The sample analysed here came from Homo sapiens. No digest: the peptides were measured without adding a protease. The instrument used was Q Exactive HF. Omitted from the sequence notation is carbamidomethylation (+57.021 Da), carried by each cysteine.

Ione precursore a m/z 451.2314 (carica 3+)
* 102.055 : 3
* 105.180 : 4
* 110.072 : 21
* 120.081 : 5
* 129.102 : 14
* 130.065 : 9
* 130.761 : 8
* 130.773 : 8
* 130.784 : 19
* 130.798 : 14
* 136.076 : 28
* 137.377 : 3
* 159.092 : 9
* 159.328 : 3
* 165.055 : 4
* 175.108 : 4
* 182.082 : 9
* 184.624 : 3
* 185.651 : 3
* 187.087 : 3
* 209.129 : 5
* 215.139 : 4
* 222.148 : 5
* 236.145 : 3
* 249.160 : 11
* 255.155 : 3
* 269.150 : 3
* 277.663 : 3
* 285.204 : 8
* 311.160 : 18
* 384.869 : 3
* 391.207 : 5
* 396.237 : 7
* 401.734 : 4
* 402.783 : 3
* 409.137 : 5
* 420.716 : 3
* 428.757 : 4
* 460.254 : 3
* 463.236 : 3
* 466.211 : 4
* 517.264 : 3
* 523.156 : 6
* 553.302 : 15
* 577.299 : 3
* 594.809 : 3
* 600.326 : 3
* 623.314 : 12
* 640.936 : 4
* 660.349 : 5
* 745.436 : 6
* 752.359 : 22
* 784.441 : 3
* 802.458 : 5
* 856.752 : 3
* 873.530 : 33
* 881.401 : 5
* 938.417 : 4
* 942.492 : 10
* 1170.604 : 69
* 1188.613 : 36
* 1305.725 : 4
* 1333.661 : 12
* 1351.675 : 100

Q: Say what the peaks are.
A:
182.082 → y_1 +Y
623.314 → y_5
752.359 → y_6 +E
881.401 → y_7 +E
285.204 → b_2 +RK
236.145 → b_3++ +W
600.326 → b_4 +E
942.492 → b_7 +EGR
1170.604 → b_9 +ID
463.236 → b_7-NH3++
1351.675 → p
102.055 → Imm-E
136.076 → Imm-Y
159.092 → Imm-W

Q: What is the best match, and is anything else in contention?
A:
1. RKWEEGRIDY | very strong

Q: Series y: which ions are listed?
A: y1, y5, y6 and y7.

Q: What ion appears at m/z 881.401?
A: m/z 881.401 is assigned as y_7, that is, the last 7 residues (EEGRIDY), charge 1+.

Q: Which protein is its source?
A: Glycogenin-2 (GYG2, O15488), residues 474 to 483.